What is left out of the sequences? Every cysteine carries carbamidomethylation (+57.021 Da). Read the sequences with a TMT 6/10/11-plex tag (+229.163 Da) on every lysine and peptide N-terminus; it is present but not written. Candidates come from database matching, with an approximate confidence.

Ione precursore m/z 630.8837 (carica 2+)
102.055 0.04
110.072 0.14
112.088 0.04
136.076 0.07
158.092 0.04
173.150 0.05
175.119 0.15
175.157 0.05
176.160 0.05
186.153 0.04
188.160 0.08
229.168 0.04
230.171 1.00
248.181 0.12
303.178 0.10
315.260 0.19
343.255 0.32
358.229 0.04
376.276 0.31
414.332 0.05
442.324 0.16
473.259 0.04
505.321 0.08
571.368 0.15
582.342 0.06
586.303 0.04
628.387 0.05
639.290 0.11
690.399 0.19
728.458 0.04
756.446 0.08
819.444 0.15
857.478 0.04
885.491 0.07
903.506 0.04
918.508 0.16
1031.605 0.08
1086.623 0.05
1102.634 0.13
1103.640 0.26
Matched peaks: 376.276 [y1], 505.321 [y2], 690.399 [y4], 819.444 [y5], 918.508 [y6], 343.255 [b1], 442.324 [b2], 571.368 [b3], 628.387 [b4], 756.446 [b5], 885.491 [b6], 315.260 [a1], 414.332 [a2], 102.055 [imm(E)], 230.171 [intact tag]
Peptide: LVEGQEK
Assignment confidence: 99%
Mods: only the fixed ones; Mass error: +3.0 ppm; Explained intensity: 61%; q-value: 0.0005; Order taken from the database: none

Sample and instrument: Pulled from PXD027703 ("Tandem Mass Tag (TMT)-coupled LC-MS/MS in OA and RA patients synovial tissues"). The sample is from Homo sapiens. Sample details: run type: fraction series; material: synovial tissue; mixed groups: rheumatoid arthritis pools and osteoarthritis pools; extract: high pH reversed-phase peptide fraction. Protease for the digest: trypsin. Peptides were fragmented with HCD and the spectra were recorded on Q Exactive.